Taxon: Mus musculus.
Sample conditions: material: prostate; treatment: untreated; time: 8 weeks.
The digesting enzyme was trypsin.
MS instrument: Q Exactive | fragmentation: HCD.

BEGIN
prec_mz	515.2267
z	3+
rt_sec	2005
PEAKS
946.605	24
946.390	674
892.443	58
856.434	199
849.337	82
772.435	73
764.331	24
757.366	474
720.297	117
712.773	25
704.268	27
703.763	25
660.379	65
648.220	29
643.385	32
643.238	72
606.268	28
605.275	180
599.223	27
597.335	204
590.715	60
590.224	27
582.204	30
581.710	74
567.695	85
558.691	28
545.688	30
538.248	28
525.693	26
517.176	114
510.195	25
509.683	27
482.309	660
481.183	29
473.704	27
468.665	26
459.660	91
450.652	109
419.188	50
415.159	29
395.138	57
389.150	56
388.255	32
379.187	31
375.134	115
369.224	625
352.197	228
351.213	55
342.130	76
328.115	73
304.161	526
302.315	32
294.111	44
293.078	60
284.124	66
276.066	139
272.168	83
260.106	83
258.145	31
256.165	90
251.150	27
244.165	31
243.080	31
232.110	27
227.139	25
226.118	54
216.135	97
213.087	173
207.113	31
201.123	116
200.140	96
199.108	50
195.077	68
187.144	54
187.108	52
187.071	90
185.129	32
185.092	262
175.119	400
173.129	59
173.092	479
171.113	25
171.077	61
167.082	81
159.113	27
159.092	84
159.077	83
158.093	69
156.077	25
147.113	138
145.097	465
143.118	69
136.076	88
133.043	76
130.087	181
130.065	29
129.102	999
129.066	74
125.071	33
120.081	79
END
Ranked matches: {"DPDAAKPEDWDER": "very high"}
Chemical formula: C65H94N18O26
Monoisotopic mass: 1542.6587 Da
Precursor error: -0.3 ppm
Matched intensity: 26%
Precursor neutral mass: 1542.658 Da
Order taken from the database: D1-P2, A4-K6
Interpreted peaks:
158.093	y1-17
159.092	imm. W
175.119	y1
185.092	a2
195.077	b2-18
213.087	b2
284.124	int PDA
304.161	y2
328.115	b3
342.130	int PED
419.188	y3
473.704	y7(2+)
605.275	y4
643.238	int PEDWD
720.297	y5
849.337	y6
946.390	y7
Probable second peptide in the scan: TAVC(+57.02)DIPPR, 2+, precursor 514.76. Ions: b2 173.092, y3 369.224, y4 482.309, y5 597.335, y6 757.366, y7 856.434